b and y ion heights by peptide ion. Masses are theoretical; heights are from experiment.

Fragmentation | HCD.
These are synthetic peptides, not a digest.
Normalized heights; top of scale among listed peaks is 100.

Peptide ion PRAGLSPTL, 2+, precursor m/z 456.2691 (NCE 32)
• 132.102 [17] y(1)
• 233.150 [11] y(2)
• 254.161 [6] b(2)
• 291.672 [6] b(6)^2+
• 330.202 [20] y(3)
• 340.198 [20] b(7)^2+
• 382.220 [4] b(4)
• 390.722 [3] b(8)^2+
• 417.234 [2] y(4)
• 495.304 [20] b(5)
• 582.336 [100] b(6)
• 780.436 [14] b(8)
• 814.478 [1] y(8)

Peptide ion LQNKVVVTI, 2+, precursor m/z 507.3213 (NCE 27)
• 132.102 [29] y(1)
• 233.150 [100] y(2)
• 242.150 [21] b(2)
• 332.218 [6] y(3)
• 341.716 [5] b(6)^2+
• 356.193 [4] b(3)
• 391.250 [4] b(7)^2+
• 441.774 [16] b(8)^2+
• 484.288 [7] b(4)
• 583.356 [19] b(5)
• 658.450 [2] y(6)
• 682.425 [46] b(6)
• 772.493 [28] y(7)
• 781.493 [63] b(7)
• 882.541 [20] b(8)
• 900.551 [5] y(8)

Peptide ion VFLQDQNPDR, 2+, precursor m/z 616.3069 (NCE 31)
• 175.119 [22] y(1)
• 247.144 [87] b(2)
• 360.228 [10] b(3)
• 387.199 [32] y(3)
• 436.696 [7] y(7)^2+
• 493.239 [14] y(8)^2+
• 501.242 [16] y(4)
• 566.773 [6] y(9)^2+
• 603.314 [2] b(5)
• 629.300 [38] y(5)
• 744.327 [80] y(6)
• 872.386 [90] y(7)
• 985.470 [100] y(8)
• 1132.538 [13] y(9)

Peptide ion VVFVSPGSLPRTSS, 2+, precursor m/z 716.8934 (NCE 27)
• 199.144 [39] b(2)
• 346.213 [67] b(3)
• 445.281 [18] b(4)
• 451.241 [28] y(9)^2+
• 494.757 [26] y(10)^2+
• 532.313 [14] b(5)
• 547.283 [17] y(5)
• 617.825 [8] y(12)^2+
• 660.367 [4] y(6)
• 747.400 [3] y(7)
• 804.421 [7] y(8)
• 901.474 [100] y(9)
• 988.506 [68] y(10)
• 1087.574 [17] y(11)
• 1234.643 [16] y(12)

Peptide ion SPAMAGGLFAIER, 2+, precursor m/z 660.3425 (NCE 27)
• 175.119 [6] y(1)
• 185.092 [23] b(2)
• 256.129 [63] b(3)
• 304.162 [6] y(2)
• 387.170 [26] b(4)
• 417.246 [4] y(3)
• 458.207 [25] b(5)
• 488.283 [7] y(4)
• 515.228 [5] b(6)
• 568.300 [2] y(11)^2+
• 572.250 [4] b(7)
• 616.826 [23] y(12)^2+
• 635.351 [18] y(5)
• 685.334 [5] b(8)
• 748.435 [7] y(6)
• 805.457 [21] y(7)
• 832.402 [2] b(9)
• 862.478 [96] y(8)
• 903.439 [3] b(10)
• 933.515 [100] y(9)
• 1064.556 [46] y(10)
• 1135.593 [28] y(11)